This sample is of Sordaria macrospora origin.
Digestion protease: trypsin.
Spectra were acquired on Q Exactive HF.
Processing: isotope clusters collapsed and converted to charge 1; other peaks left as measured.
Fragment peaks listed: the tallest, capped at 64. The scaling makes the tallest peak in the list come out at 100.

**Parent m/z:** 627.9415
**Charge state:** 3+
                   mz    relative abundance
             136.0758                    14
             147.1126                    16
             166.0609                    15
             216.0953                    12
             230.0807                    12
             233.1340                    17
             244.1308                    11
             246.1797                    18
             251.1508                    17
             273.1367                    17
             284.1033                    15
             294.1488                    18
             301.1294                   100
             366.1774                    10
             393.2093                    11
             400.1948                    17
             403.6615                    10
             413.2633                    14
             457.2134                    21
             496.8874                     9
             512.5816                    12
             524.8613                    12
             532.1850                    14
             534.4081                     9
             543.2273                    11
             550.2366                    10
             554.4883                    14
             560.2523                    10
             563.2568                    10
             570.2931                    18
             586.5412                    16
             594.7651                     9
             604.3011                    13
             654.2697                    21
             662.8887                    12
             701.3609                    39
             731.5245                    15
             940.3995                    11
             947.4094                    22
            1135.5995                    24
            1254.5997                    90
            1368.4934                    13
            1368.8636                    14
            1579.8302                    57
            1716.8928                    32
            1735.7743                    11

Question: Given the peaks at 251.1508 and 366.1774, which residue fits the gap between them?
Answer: Here the gap is 115.0266, a match for aspartate (D) with its residue mass of 115.0269.

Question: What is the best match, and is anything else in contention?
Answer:
#1 IHDC(cam)QTNANEEIYM(ox)K: near certain, 99%

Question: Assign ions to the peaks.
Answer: 654.2697 b5+, 457.2134 y3+, 294.1488 y2+, 570.2931 y4+, 251.1508 b2+, 147.1126 y1+, 136.0758 imm. Y, 940.3995 b8+, 366.1774 b3+